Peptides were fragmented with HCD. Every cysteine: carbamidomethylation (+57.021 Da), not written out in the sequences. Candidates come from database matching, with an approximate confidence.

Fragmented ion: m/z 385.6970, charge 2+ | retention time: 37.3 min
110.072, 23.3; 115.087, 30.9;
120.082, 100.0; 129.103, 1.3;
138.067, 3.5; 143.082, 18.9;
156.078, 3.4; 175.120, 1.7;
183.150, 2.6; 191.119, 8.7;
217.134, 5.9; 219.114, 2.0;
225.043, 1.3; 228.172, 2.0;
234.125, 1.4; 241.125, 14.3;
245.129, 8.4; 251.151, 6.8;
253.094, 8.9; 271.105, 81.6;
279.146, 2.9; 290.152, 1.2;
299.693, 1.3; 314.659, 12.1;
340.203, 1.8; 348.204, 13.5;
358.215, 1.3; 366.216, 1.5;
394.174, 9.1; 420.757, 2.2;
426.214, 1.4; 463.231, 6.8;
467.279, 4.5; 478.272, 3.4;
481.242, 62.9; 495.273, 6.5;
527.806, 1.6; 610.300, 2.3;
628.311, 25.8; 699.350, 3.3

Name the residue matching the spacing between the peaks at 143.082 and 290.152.
The match is phenylalanine (F): gap 147.070, residue mass 147.068.

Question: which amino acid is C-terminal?
Aspartate, symbol D.

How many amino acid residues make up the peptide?
It contains 7 residues.

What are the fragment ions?
| m/z | ion |
|---|---|
| 271.105 | y(2) +HD |
| 481.242 | y(4) +PL |
| 241.125 | y(4)(2+) |
| 628.311 | y(5) +F |
| 314.659 | y(5)(2+) |
| 699.350 | y(6) +A |
| 143.082 | b(2) +AA |
| 290.152 | b(3) +F |
| 253.094 | y(2)-H2O |
| 463.231 | y(4)-H2O |
| 610.300 | y(5)-H2O |
| 115.087 | a(2) |
| 191.119 | int. AF-CO |
| 217.134 | int. FP-CO |
| 219.114 | int. AF |
| 245.129 | int. FP |
| 251.151 | int. LH |
| 348.204 | int. PLH |
| 358.215 | int. FPL |
| 495.273 | int. FPLH |
| 110.072 | Imm-H |
| 120.082 | Imm-F |

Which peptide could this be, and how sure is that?
AAFPLHD
Probability correct: 0.90

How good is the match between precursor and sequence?
The calculated m/z equals 385.6952; accordingly, the error equals +4.6 ppm.